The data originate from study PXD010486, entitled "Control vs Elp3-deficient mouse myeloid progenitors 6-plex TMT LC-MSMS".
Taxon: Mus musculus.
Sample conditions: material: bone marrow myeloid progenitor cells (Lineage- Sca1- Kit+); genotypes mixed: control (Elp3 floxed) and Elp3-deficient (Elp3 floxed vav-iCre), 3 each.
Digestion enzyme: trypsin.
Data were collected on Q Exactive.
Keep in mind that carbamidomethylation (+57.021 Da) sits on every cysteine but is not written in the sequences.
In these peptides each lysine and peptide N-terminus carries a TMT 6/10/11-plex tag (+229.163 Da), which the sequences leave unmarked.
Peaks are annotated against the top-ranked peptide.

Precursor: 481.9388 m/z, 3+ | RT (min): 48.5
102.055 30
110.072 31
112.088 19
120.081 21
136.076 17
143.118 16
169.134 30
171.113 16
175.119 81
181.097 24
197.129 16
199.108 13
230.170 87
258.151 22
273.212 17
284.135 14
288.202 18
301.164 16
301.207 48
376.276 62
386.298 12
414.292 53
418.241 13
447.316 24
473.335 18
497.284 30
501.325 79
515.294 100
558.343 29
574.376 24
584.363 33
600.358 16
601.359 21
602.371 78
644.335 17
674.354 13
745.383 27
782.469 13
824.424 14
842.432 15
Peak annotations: y4 = 515.294; cleaved tag = 230.170; y1 = 175.119; b3 = 501.325; b4 = 602.371; b2 = 414.292; b1 = 301.207; b4-H2O = 584.363; imm. E = 102.055; y4-H2O = 497.284; y6 = 745.383; a4 = 574.376; internal TP-H2O = 181.097; y4++ = 258.151; imm. R-NH3 = 112.088; y5 = 644.335; a1 = 273.212; internal TP-CO = 171.113; y7 = 842.432; y7-H2O = 824.424; internal TP = 199.108; b6-H2O = 782.469; a2 = 386.298
Match: ALSTPTEP(+15.99)VQR - 0.60
Neutral mass: 1442.795 Da